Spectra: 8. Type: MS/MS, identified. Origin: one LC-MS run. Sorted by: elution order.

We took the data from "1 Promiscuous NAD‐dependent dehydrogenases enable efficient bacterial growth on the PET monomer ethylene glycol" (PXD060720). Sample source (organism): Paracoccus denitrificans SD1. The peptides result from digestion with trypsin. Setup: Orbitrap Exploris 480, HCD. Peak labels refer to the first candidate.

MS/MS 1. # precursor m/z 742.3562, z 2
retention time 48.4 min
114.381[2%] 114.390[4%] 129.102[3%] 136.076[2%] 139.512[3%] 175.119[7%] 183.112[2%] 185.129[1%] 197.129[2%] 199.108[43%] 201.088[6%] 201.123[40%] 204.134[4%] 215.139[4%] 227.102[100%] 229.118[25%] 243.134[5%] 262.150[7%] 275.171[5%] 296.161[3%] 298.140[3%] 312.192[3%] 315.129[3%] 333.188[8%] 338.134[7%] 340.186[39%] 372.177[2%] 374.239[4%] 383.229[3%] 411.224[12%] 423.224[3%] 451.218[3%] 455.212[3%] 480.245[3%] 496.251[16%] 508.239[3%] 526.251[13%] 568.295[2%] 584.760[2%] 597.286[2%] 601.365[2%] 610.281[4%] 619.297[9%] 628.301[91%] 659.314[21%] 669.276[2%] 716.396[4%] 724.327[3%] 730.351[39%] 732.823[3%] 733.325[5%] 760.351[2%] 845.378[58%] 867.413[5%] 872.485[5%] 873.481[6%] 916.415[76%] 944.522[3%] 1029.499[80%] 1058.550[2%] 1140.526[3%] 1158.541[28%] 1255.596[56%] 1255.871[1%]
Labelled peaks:
* 175.12 = y(1) +R
* 262.15 = y(2) +S
* 333.19 = y(3) +A
* 496.25 = y(4) +Y
* 659.31 = y(5) +Y
* 730.35 = y(6) +A
* 845.38 = y(7) +D
* 916.42 = y(8) +A
* 1029.50 = y(9) +L
* 1158.54 = y(10) +E
* 1255.60 = y(11) +P
* 628.30 = y(11)²⁺
* 229.12 = b(2) +VE
* 455.21 = b(4) +PE
* 568.30 = b(5) +L
* 1140.53 = y(10)-H2O
* 619.30 = y(11)-H2O²⁺
* 201.12 = a(2)
* 185.13 = internal LA
* 199.11 = internal EP-CO
* 215.14 = internal EL-CO
* 227.10 = internal EP
* 243.13 = internal EL
* 340.19 = internal PEL
* 411.22 = internal PELA
* 526.25 = internal PELAD
* 597.29 = internal PELADA
* 136.08 = immonium Y
Leading candidate: VEPELADAYYASR
Assignment confidence: 99%
Precursor mass error: -0.8 ppm
Neutral mass: 1482.698 Da

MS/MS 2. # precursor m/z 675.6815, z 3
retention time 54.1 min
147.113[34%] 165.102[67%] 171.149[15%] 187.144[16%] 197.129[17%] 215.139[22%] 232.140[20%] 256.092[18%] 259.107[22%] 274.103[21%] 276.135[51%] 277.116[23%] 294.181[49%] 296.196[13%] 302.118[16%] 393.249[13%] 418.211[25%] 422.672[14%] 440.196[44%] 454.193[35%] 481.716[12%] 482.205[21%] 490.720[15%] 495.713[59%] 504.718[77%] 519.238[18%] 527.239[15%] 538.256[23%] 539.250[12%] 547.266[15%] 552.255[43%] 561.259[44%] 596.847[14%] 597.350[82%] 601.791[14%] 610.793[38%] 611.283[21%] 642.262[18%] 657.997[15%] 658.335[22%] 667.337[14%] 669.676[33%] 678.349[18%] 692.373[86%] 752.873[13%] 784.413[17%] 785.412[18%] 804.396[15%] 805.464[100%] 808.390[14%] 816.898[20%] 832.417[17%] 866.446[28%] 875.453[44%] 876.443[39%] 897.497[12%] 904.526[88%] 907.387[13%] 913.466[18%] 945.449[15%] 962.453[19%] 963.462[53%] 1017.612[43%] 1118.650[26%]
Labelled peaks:
* 147.11 = y(1) +K
* 294.18 = y(2) +F
* 393.25 = y(3) +V
* 197.13 = y(3)²⁺
* 692.37 = y(6) +GNQ
* 805.46 = y(7) +I
* 904.53 = y(8) +V
* 1017.61 = y(9) +L
* 1118.65 = y(10) +T
* 875.45 = y(17)²⁺
* 276.14 = b(2) +FQ
* 527.24 = b(5) +GGH
* 642.26 = b(6) +N[Deamidated]
* 907.39 = b(9) +AGH
* 454.19 = b(9)²⁺
* 504.72 = b(10)²⁺ +T
* 561.26 = b(11)²⁺ +L
* 610.79 = b(12)²⁺ +V
* 667.34 = b(13)²⁺ +I
* 752.87 = b(15)²⁺ +GN
* 816.90 = b(16)²⁺ +Q
* 866.45 = b(17)²⁺ +V
* 259.11 = b(2)-NH3
* 495.71 = b(10)-H2O²⁺
* 552.26 = b(11)-H2O²⁺
* 601.79 = b(12)-H2O²⁺
* 658.34 = b(13)-H2O²⁺
* 808.39 = b(16)-NH3²⁺
* 669.68 = parent-H2O³⁺
* 187.14 = internal TL-CO
* 215.14 = internal TL
Leading candidate: FQGGHN[Deamidated]AGHTLVIGNQVFK
Assignment confidence: 95%
Precursor mass error: -0.1 ppm
Neutral mass: 2024.023 Da

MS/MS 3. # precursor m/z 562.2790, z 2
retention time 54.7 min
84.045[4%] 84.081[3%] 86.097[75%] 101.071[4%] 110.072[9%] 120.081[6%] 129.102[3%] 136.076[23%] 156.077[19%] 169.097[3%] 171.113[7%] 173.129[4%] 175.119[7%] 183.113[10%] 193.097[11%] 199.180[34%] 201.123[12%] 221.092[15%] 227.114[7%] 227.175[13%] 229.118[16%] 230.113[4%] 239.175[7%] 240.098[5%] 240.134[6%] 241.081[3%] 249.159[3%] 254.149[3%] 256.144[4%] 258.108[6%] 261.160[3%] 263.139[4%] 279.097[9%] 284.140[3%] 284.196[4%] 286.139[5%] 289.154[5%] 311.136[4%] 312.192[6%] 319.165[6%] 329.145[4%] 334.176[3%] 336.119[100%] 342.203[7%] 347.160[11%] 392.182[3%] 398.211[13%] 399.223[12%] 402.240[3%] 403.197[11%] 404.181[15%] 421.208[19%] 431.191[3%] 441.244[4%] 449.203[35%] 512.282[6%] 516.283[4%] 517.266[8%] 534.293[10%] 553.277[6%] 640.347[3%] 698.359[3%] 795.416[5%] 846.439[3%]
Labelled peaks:
* 156.08 = y(1) +H
* 227.11 = y(2) +A
* 441.24 = y(4) +TL
* 512.28 = y(5) +A
* 698.36 = y(6) +W
* 795.42 = y(7) +P
* 398.21 = y(7)²⁺
* 258.11 = b(2) +QE
* 329.15 = b(3) +A
* 240.10 = b(2)-H2O
* 241.08 = b(2)-NH3
* 311.14 = b(3)-H2O
* 101.07 = a(1)
* 230.11 = a(2)
* 553.28 = parent-H2O²⁺
* 640.35 = internal PWATLA
* 84.05 = immonium E-H2O
* 86.10 = immonium L/I
* 110.07 = immonium H
Leading candidate: QEAPWATLAH
Assignment confidence: 99%
Precursor mass error: -2.1 ppm
Neutral mass: 1122.543 Da
Specificity: one end was not made by the enzyme

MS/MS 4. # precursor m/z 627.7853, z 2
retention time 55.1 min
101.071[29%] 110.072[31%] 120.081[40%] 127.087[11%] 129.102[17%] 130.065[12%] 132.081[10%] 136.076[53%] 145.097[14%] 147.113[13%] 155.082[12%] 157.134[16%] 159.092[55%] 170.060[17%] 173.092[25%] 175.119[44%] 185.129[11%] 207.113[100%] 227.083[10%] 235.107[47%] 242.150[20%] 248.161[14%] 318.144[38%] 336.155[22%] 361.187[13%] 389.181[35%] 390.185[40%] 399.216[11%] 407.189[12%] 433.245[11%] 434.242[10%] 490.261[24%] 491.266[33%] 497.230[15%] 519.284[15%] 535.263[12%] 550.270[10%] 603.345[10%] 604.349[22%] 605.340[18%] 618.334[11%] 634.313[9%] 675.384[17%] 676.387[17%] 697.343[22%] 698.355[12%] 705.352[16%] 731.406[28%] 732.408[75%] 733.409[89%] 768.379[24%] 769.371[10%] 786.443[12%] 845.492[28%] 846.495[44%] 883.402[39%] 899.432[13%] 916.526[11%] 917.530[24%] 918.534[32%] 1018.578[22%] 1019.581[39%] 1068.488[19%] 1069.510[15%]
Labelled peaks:
* 175.12 = y(1) +R
* 550.27 = y(4) +NNF
* 697.34 = y(5) +F
* 768.38 = y(6) +A
* 883.40 = y(7) +N[Deamidated]
* 1068.49 = y(9) +GQ
* 101.07 = immonium Q
* 120.08 = immonium F
* 159.09 = immonium W
Leading candidate: WGQN[Deamidated]AFNNFR
Assignment confidence: 95%
Precursor mass error: -1.4 ppm
Neutral mass: 1253.556 Da

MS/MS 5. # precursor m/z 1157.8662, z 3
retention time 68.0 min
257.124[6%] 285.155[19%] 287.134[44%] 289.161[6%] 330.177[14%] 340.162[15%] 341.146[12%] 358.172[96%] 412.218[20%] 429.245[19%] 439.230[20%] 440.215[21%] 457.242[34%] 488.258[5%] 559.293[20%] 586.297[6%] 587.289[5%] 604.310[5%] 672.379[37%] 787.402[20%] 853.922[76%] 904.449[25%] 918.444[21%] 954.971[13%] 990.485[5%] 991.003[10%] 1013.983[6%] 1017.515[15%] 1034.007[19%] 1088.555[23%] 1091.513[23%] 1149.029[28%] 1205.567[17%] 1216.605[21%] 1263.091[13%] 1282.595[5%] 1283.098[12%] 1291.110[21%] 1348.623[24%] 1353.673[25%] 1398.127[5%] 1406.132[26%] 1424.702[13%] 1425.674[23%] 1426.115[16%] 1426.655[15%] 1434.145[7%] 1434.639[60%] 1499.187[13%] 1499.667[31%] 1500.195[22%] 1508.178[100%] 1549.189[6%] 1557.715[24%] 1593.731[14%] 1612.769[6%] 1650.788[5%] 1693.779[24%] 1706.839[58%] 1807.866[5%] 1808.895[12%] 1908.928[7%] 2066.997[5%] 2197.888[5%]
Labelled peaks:
* 289.16 = y(2) +NR
* 488.26 = y(4) +QA
* 559.29 = y(5) +A
* 672.38 = y(6) +L
* 787.40 = y(7) +D
* 918.44 = y(8) +M
* 1017.52 = y(9) +V
* 1088.56 = y(10) +A
* 1216.61 = y(11) +Q
* 1353.67 = y(12) +H
* 1424.70 = y(13) +A
* 1706.84 = y(16) +PGQ
* 853.92 = y(16)²⁺
* 1807.87 = y(17) +T
* 904.45 = y(17)²⁺
* 1908.93 = y(18) +T
* 954.97 = y(18)²⁺
* 990.49 = y(19)²⁺ +A
* 2067.00 = y(20) +S
* 1034.01 = y(20)²⁺
* 1091.51 = y(21)²⁺ +D
* 1149.03 = y(22)²⁺ +D
* 1205.57 = y(23)²⁺ +L
* 1291.11 = y(25)²⁺ +GN
* 1348.62 = y(26)²⁺ +D
* 1406.13 = y(27)²⁺ +N[Deamidated]
* 1434.64 = y(28)²⁺ +G
* 1508.18 = y(29)²⁺ +F
* 1557.72 = y(30)²⁺ +V
* 287.13 = b(3) +TAN
* 358.17 = b(4) +A
* 457.24 = b(5) +V
* 604.31 = b(6) +F
* 1282.60 = y(25)-NH3²⁺
* 1426.12 = y(28)-NH3²⁺
* 1499.19 = y(29)-H2O²⁺
* 1499.67 = y(29)-NH3²⁺
* 1549.19 = y(30)-NH3²⁺
* 340.16 = b(4)-H2O
* 341.15 = b(4)-NH3
* 439.23 = b(5)-H2O
* 440.22 = b(5)-NH3
* 586.30 = b(6)-H2O
* 587.29 = b(6)-NH3
* 330.18 = a(4)
* 429.25 = a(5)
* 257.12 = internal ANA
* 285.16 = internal NAV
* 1283.10 = y(25)-NH3²⁺ isotope
Leading candidate: TANAVFGN[Deamidated]DGNLDDSATTPGQAHQAVMDLAQANR
Assignment confidence: 95%
Precursor mass error: +0.3 ppm
Neutral mass: 3470.577 Da

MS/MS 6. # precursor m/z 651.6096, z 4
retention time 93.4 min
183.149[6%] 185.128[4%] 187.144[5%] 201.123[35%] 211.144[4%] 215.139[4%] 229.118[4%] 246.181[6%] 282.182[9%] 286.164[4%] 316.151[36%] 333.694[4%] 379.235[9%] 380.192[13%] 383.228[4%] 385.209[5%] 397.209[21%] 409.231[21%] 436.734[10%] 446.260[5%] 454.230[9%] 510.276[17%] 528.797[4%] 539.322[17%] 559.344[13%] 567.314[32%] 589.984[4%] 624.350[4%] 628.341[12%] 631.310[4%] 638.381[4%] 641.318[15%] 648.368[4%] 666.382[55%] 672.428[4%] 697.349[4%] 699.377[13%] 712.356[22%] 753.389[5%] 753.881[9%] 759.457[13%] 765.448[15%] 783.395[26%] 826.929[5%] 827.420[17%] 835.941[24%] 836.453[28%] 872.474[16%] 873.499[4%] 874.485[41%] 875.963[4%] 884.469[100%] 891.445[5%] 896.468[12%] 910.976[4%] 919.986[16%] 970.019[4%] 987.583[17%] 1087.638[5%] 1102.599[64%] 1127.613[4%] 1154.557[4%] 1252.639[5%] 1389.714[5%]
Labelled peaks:
* 409.23 = y(3) +PHR
* 510.28 = y(4) +T
* 641.32 = y(5) +M
* 712.36 = y(6) +A
* 783.40 = y(7) +A
* 896.47 = y(8) +L
* 1252.64 = y(11) +DQL
* 1389.71 = y(12) +H
* 835.94 = y(15)²⁺ +PAL
* 884.47 = y(16)²⁺ +P
* 589.98 = y(16)³⁺
* 919.99 = y(17)²⁺ +A
* 211.14 = b(2) +PL
* 282.18 = b(3) +A
* 397.21 = b(4) +D
* 454.23 = b(5) +G
* 567.31 = b(6) +L
* 666.38 = b(7) +V
* 765.45 = b(8) +V
* 826.93 = y(15)-H2O²⁺
* 827.42 = y(15)-NH3²⁺
* 875.96 = y(16)-NH3²⁺
* 910.98 = y(17)-H2O²⁺
* 648.37 = b(7)-H2O
* 183.15 = a(2)
* 539.32 = a(6)
* 185.13 = internal LA
* 379.24 = internal PPAL
* 385.21 = internal DGLV
Leading candidate: PLADGLVVAPPALHDQLLAAMTPHR
Assignment confidence: 99%
Precursor mass error: +1.5 ppm
Neutral mass: 2602.409 Da

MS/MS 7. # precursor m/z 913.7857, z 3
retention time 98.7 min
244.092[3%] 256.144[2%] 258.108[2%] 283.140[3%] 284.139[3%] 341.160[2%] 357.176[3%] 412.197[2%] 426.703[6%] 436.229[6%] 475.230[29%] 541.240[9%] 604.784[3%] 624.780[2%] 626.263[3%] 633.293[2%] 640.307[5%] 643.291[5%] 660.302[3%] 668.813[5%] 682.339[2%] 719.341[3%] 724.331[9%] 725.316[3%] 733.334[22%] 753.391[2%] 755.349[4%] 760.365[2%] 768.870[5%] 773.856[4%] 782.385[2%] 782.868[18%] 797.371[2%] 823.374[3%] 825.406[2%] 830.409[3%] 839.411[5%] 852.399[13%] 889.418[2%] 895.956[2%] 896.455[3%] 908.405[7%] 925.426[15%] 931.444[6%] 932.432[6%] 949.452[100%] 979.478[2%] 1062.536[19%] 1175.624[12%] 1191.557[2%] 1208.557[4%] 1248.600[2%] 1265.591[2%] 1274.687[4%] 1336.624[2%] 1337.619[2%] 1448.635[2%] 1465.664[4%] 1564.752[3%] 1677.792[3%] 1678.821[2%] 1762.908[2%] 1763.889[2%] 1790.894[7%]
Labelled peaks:
* 436.23 = y(3) +FNR
* 755.35 = y(6) +GFD
* 852.40 = y(7) +P
* 426.70 = y(7)²⁺
* 949.45 = y(8) +P
* 475.23 = y(8)²⁺
* 1062.54 = y(9) +L
* 1175.62 = y(10) +I
* 1274.69 = y(11) +V
* 244.09 = b(2) +QN[Deamidated]
* 643.29 = b(5) +GWR
* 797.37 = b(7) +PG
* 925.43 = b(8) +Q
* 1208.56 = b(10) +PW
* 604.78 = b(10)²⁺
* 1265.59 = b(11) +G
* 633.29 = b(11)²⁺
* 1336.62 = b(12) +A
* 668.81 = b(12)²⁺
* 1465.66 = b(13) +E
* 733.33 = b(13)²⁺
* 782.87 = b(14)²⁺ +V
* 839.41 = b(15)²⁺ +I
* 1790.89 = b(16) +L
* 895.96 = b(16)²⁺
* 931.44 = y(8)-H2O
* 932.43 = y(8)-NH3
* 626.26 = b(5)-NH3
* 908.41 = b(8)-NH3
* 624.78 = b(11)-NH3²⁺
* 660.30 = b(12)-NH3²⁺
* 1448.64 = b(13)-NH3
* 724.33 = b(13)-H2O²⁺
* 773.86 = b(14)-H2O²⁺
* 830.41 = b(15)-H2O²⁺
* 1762.91 = a(16)
* 256.14 = internal PW-CO
* 258.11 = internal GAE
* 283.14 = internal PGQ
* 284.14 = internal PW
* 341.16 = internal PWG
* 357.18 = internal GAEV
* 412.20 = internal QPW
* 541.24 = internal PWGAE
* 640.31 = internal PWGAEV
* 896.46 = b(16)²⁺ isotope
* 1337.62 = b(12) isotope
Leading candidate: QN[Deamidated]GWRPGQPWGAEVILPPGFDFNR
Assignment confidence: 99%
Precursor mass error: -0.0 ppm
Neutral mass: 2738.335 Da

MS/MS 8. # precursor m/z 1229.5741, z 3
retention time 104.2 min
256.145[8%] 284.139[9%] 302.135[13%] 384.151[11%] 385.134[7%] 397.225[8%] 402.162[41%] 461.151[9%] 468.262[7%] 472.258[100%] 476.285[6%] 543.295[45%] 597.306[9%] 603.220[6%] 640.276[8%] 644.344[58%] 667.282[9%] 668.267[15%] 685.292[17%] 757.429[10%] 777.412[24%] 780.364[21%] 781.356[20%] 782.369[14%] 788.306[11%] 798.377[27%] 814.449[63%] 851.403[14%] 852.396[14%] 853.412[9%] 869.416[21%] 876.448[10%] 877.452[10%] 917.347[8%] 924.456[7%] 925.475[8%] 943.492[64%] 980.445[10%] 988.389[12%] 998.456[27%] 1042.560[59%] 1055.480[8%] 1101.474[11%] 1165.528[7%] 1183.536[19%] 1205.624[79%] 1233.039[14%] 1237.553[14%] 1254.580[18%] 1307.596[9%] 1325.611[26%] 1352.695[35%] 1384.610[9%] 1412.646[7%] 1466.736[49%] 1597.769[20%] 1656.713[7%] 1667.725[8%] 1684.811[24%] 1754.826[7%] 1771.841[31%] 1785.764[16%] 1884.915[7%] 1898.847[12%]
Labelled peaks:
* 472.26 = y(4)
* 543.30 = y(5) +A
* 644.34 = y(6) +T
* 757.43 = y(7) +I
* 814.45 = y(8) +G
* 943.49 = y(9) +E
* 1042.56 = y(10) +V
* 1205.62 = y(11) +Y
* 1352.70 = y(12) +F
* 1466.74 = y(13) +N
* 402.16 = b(4)
* 685.29 = b(6) +PW
* 798.38 = b(7) +L
* 869.42 = b(8) +A
* 998.46 = b(9) +E
* 1055.48 = b(10) +G
* 1183.54 = b(11) +Q
* 1254.58 = b(12) +A
* 1325.61 = b(13) +A
* 1412.65 = b(14) +S
* 1656.71 = b(16) +DE
* 1785.76 = b(17) +E
* 1898.85 = b(18) +L
* 925.48 = y(9)-H2O
* 384.15 = b(4)-H2O
* 385.13 = b(4)-NH3
* 667.28 = b(6)-H2O
* 668.27 = b(6)-NH3
* 780.36 = b(7)-H2O
* 781.36 = b(7)-NH3
* 851.40 = b(8)-H2O
* 852.40 = b(8)-NH3
* 980.45 = b(9)-H2O
* 1165.53 = b(11)-H2O
* 1237.55 = b(12)-NH3
* 1307.60 = b(13)-H2O
* 256.15 = internal PW-CO
* 284.14 = internal PW
* 397.23 = internal PWL
* 461.15 = internal SDEE
* 468.26 = internal PWLA
* 597.31 = internal PWLAE
Leading candidate: QDGTPWLAEGQAASDEELSSM[Oxidation]NFYVEGITAPMPK at M+1
Assignment confidence: 90%
Neutral mass: 3685.700 Da (M+1 peak)